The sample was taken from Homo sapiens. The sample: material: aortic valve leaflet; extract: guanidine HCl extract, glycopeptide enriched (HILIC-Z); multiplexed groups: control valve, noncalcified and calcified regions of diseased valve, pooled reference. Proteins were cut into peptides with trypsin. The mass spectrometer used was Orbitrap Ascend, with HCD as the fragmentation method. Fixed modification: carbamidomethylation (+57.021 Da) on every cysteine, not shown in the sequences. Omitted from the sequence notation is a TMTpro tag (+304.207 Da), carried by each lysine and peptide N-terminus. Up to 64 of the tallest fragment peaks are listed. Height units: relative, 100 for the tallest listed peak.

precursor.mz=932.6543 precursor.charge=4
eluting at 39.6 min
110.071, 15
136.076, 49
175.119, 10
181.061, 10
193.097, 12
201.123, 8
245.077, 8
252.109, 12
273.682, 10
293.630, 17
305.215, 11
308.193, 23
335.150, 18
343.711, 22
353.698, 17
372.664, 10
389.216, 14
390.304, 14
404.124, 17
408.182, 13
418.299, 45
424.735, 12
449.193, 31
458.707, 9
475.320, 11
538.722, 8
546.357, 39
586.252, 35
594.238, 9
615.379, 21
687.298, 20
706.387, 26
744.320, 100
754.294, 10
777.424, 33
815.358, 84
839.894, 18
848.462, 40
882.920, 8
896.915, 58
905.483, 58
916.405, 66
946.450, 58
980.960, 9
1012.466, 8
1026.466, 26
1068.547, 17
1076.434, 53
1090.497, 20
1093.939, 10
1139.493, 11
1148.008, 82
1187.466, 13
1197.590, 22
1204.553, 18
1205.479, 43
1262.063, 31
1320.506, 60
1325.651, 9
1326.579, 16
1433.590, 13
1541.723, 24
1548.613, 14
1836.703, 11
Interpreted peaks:
175.119	y1 +R
335.150	y2 +C
449.193	y3 +N
586.252	y4 +H
293.630	y4++
687.298	y5 +T
744.320	y6 +G
372.664	y6++
815.358	y7 +A
408.182	y7++
916.405	y8 +T
458.707	y8++
1076.434	y9 +C
538.722	y9++
1205.479	y10 +E
1320.506	y11 +D
1433.590	y12 +I
1548.613	y13 +D
1836.703	y15 +CQ
1093.939	y18++ +HNV
418.299	b1 +I
546.357	b2 +Q
706.387	b3 +C
777.424	b4 +A
848.462	b5 +A
905.483	b6 +G
1068.547	b7 +Y
1197.590	b8 +E
1325.651	b9 +Q
1541.723	b11 +SE
839.894	b12++ +H
896.915	b13++ +N
946.450	b14++ +V
1026.466	b15++ +C
1090.497	b16++ +Q
1148.008	b17++ +D
1204.553	b18++ +I
1262.063	b19++ +D
1326.579	b20++ +E
1187.466	y10-H2O
594.238	y10-H2O++
1139.493	b17-NH3++
390.304	a1
245.077	internal DE
252.109	internal HN
404.124	internal CQD
110.071	immonium H
136.076	immonium Y
305.215	tag ion
Best candidate: IQCAAGYEQSEHNVCQDIDECTAGTHNCR 99%
Elemental formula: C142[13C]7H232N46[15N]2O56S4; Theoretical neutral mass: 3726.5840 Da; Mass error: +1.1 ppm; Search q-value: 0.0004; Species: Homo sapiens